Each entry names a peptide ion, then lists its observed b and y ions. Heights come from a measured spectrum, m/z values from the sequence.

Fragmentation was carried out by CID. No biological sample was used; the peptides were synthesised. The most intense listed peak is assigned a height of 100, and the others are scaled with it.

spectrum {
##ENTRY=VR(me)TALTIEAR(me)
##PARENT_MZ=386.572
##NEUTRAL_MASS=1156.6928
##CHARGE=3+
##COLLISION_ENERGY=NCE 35
| m/z | 相対強度 | 帰属 |
| --- | --- | --- |
| 135.600 | 2.0 | b(2) 2+ |
| 186.124 | 10.0 | b(3) 2+ |
| 189.135 | 26.0 | y(1) |
| 195.111 | 7.0 | y(3) 2+ |
| 221.642 | 2.0 | b(4) 2+ |
| 251.653 | 87.0 | y(4) 2+ |
| 260.172 | 83.0 | y(2) |
| 270.192 | 5.0 | b(2) |
| 278.184 | 27.0 | b(5) 2+ |
| 302.177 | 100.0 | y(5) 2+ |
| 328.708 | 94.0 | b(6) 2+ |
| 358.719 | 15.0 | y(6) 2+ |
| 371.240 | 67.0 | b(3) |
| 389.214 | 24.0 | y(3) |
| 442.277 | 14.0 | b(4) |
| 444.761 | 2.0 | y(8) 2+ |
| 449.771 | 39.0 | b(8) 2+ |
| 485.290 | 29.0 | b(9) 2+ |
| 502.298 | 67.0 | y(4) |
| 529.819 | 5.0 | y(9) 2+ |
| 555.361 | 54.0 | b(5) |
| 603.346 | 24.0 | y(5) |
| 656.409 | 61.0 | b(6) |
| 769.493 | 6.0 | b(7) |
}

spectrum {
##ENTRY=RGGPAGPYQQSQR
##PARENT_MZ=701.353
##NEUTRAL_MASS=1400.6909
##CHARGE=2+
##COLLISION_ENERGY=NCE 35
| m/z | 相対強度 | 帰属 |
| --- | --- | --- |
| 297.161 | 5.0 | b(7) 2+ |
| 303.178 | 19.0 | y(2) |
| 368.204 | 3.0 | b(4) |
| 378.693 | 10.0 | b(8) 2+ |
| 390.210 | 35.0 | y(3) |
| 405.199 | 7.0 | y(6) 2+ |
| 439.241 | 23.0 | b(5) |
| 442.722 | 25.0 | b(9) 2+ |
| 453.725 | 11.0 | y(7) 2+ |
| 482.236 | 7.0 | y(8) 2+ |
| 496.263 | 66.0 | b(6) |
| 506.752 | 12.0 | b(10) 2+ |
| 518.268 | 19.0 | y(4) |
| 550.268 | 38.0 | b(11) 2+ |
| 566.281 | 4.0 | y(10) 2+ |
| 593.315 | 11.0 | b(7) |
| 594.791 | 7.0 | y(11) 2+ |
| 614.297 | 11.0 | b(12) 2+ |
| 623.302 | 10.0 | y(12) 2+ |
| 646.327 | 19.0 | y(5) |
| 756.379 | 83.0 | b(8) |
| 809.390 | 3.0 | y(6) |
| 884.437 | 89.0 | b(9) |
| 906.443 | 66.0 | y(7) |
| 963.464 | 40.0 | y(8) |
| 1012.496 | 100.0 | b(10) |
| 1034.501 | 4.0 | y(9) |
| 1099.528 | 60.0 | b(11) |
| 1131.554 | 4.0 | y(10) |
| 1227.587 | 97.0 | b(12) |
| 1245.597 | 37.0 | y(12) |
}

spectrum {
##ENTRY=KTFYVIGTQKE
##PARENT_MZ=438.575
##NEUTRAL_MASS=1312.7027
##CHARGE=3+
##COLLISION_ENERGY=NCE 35
| m/z | 相対強度 | 帰属 |
| --- | --- | --- |
| 148.060 | 16.0 | y(1) |
| 230.150 | 4.0 | b(2) |
| 253.134 | 3.0 | y(4) 2+ |
| 270.644 | 1.0 | b(4) 2+ |
| 276.155 | 4.0 | y(2) |
| 281.645 | 18.0 | y(5) 2+ |
| 320.179 | 20.0 | b(5) 2+ |
| 338.187 | 44.0 | y(6) 2+ |
| 377.218 | 51.0 | b(3) |
| 387.721 | 4.0 | y(7) 2+ |
| 404.214 | 6.0 | y(3) |
| 405.231 | 25.0 | b(7) 2+ |
| 455.755 | 5.0 | b(8) 2+ |
| 469.253 | 2.0 | y(8) 2+ |
| 505.262 | 14.0 | y(4) |
| 519.785 | 6.0 | b(9) 2+ |
| 540.282 | 38.0 | b(4) |
| 542.787 | 30.0 | y(9) 2+ |
| 562.283 | 49.0 | y(5) |
| 583.832 | 40.0 | b(10) 2+ |
| 593.311 | 19.0 | y(10) 2+ |
| 639.350 | 100.0 | b(5) |
| 675.367 | 7.0 | y(6) |
| 752.434 | 17.0 | b(6) |
| 809.456 | 1.0 | b(7) |
}

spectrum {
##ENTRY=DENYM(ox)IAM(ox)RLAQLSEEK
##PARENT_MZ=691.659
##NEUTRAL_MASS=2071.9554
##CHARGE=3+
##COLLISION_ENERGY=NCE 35
| m/z | 相対強度 | 帰属 |
| --- | --- | --- |
| 245.077 | 10.0 | b(2) |
| 276.155 | 8.0 | y(2) |
| 359.120 | 11.0 | b(3) |
| 367.190 | 2.0 | y(6) 2+ |
| 402.709 | 2.0 | y(7) 2+ |
| 405.198 | 11.0 | y(3) |
| 492.230 | 50.0 | y(4) |
| 522.183 | 11.0 | b(4) |
| 537.301 | 15.0 | y(9) 2+ |
| 578.742 | 20.0 | b(9) 2+ |
| 605.314 | 29.0 | y(5) |
| 610.819 | 39.0 | y(10) 2+ |
| 635.284 | 52.0 | b(10) 2+ |
| 646.337 | 42.0 | y(11) 2+ |
| 669.218 | 10.0 | b(5) |
| 670.802 | 86.0 | b(11) 2+ |
| 702.879 | 20.0 | y(12) 2+ |
| 733.373 | 62.0 | y(6) |
| 734.832 | 50.0 | b(12) 2+ |
| 776.397 | 50.0 | y(13) 2+ |
| 782.303 | 10.0 | b(6) |
| 791.374 | 46.0 | b(13) 2+ |
| 804.410 | 41.0 | y(7) |
| 834.890 | 31.0 | b(14) 2+ |
| 853.340 | 5.0 | b(7) |
| 857.929 | 53.0 | y(14) 2+ |
| 899.411 | 2.0 | b(15) 2+ |
| 914.950 | 100.0 | y(15) 2+ |
| 917.494 | 4.0 | y(8) |
| 963.932 | 9.0 | b(16) 2+ |
| 979.471 | 1.0 | y(16) 2+ |
| 1000.375 | 4.0 | b(8) |
| 1156.476 | 2.0 | b(9) |
| 1340.597 | 4.0 | b(11) |
}

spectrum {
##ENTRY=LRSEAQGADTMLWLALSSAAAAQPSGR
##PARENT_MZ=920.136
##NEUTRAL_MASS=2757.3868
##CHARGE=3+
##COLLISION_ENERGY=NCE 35
| m/z | 相対強度 | 帰属 |
| --- | --- | --- |
| 416.225 | 34.0 | y(4) |
| 544.284 | 22.0 | y(5) |
| 615.321 | 23.0 | y(6) |
| 685.363 | 1.0 | b(6) |
| 686.358 | 18.0 | y(7) |
| 730.354 | 1.0 | b(13) 2+ |
| 757.395 | 16.0 | y(8) |
| 786.896 | 2.0 | b(14) 2+ |
| 799.936 | 1.0 | y(16) 2+ |
| 813.421 | 2.0 | b(8) |
| 822.414 | 4.0 | b(15) 2+ |
| 828.432 | 7.0 | y(9) |
| 865.456 | 2.0 | y(17) 2+ |
| 878.956 | 6.0 | b(16) 2+ |
| 915.464 | 1.0 | y(10) |
| 928.448 | 2.0 | b(9) |
| 965.988 | 2.0 | b(18) 2+ |
| 973.494 | 1.0 | y(19) 2+ |
| 1001.507 | 7.0 | b(19) 2+ |
| 1002.496 | 7.0 | y(11) |
| 1037.523 | 16.0 | y(21) 2+ |
| 1072.544 | 25.0 | b(21) 2+ |
| 1108.062 | 33.0 | b(22) 2+ |
| 1115.580 | 5.0 | y(12) |
| 1137.071 | 2.0 | y(23) 2+ |
| 1160.536 | 2.0 | b(11) |
| 1172.092 | 100.0 | b(23) 2+ |
| 1186.617 | 2.0 | y(13) |
| 1264.134 | 2.0 | b(25) 2+ |
| 1273.620 | 2.0 | b(12) |
}

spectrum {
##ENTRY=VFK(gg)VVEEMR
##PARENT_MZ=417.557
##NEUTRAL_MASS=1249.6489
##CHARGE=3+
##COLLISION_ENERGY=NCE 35
| m/z | 相対強度 | 帰属 |
| --- | --- | --- |
| 175.119 | 20.0 | y(1) |
| 218.105 | 1.0 | y(3) 2+ |
| 245.145 | 2.0 | b(3) 2+ |
| 247.144 | 18.0 | b(2) |
| 282.626 | 6.0 | y(4) 2+ |
| 294.679 | 17.0 | b(4) 2+ |
| 306.159 | 13.0 | y(2) |
| 332.160 | 37.0 | y(5) 2+ |
| 344.213 | 49.0 | b(5) 2+ |
| 381.694 | 13.0 | y(6) 2+ |
| 408.734 | 47.0 | b(6) 2+ |
| 435.202 | 36.0 | y(3) |
| 473.256 | 6.0 | b(7) 2+ |
| 489.282 | 11.0 | b(3) |
| 502.763 | 100.0 | y(7) 2+ |
| 538.776 | 2.0 | b(8) 2+ |
| 564.245 | 79.0 | y(4) |
| 576.297 | 21.0 | y(8) 2+ |
| 588.350 | 37.0 | b(4) |
| 663.313 | 16.0 | y(5) |
| 687.419 | 11.0 | b(5) |
}

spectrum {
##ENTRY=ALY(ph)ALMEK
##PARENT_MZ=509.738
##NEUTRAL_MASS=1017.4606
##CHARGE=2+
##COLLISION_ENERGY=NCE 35
| m/z | 相対強度 | 帰属 |
| --- | --- | --- |
| 147.113 | 1.0 | y(1) |
| 185.128 | 12.0 | b(2) |
| 276.155 | 6.0 | y(2) |
| 407.196 | 19.0 | y(3) |
| 417.677 | 1.0 | y(6) 2+ |
| 428.158 | 19.0 | b(3) |
| 474.219 | 25.0 | y(7) 2+ |
| 499.195 | 10.0 | b(4) |
| 520.280 | 6.0 | y(4) |
| 591.317 | 20.0 | y(5) |
| 612.279 | 11.0 | b(5) |
| 743.320 | 7.0 | b(6) |
| 834.347 | 100.0 | y(6) |
| 872.362 | 6.0 | b(7) |
| 947.431 | 1.0 | y(7) |
}